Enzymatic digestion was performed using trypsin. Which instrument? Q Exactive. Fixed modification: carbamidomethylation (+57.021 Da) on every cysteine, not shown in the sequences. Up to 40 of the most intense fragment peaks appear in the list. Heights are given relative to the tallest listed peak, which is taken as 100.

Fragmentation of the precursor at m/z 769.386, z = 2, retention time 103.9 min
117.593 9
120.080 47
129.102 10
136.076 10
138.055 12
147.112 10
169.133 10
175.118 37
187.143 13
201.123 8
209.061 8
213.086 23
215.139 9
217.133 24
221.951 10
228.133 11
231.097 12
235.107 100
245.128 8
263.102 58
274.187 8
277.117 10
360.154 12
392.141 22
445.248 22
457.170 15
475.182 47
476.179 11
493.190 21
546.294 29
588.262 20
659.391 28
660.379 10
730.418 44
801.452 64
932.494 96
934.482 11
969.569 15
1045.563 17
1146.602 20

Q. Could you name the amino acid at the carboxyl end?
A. R (arginine).

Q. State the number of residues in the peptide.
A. 14 residues in total.

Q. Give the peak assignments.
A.
y1 175.12
y2 274.19
y4 445.25
y5 546.29
y6 659.39
y7 730.42
y8 801.45
y9 932.49
y10 1045.56
b2 263.10
b3 392.14
b4 493.19
b4-H2O 475.18
b5-H2O 588.26
a2 235.11
internal-TI-CO 187.14
internal-ET-H2O 213.09
internal-TI 215.14
internal-IM-CO 217.13
internal-ET 231.10
internal-IM 245.13
internal-FE 277.12
immonium F 120.08

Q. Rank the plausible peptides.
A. DFETIMAALTGNVR, 0.99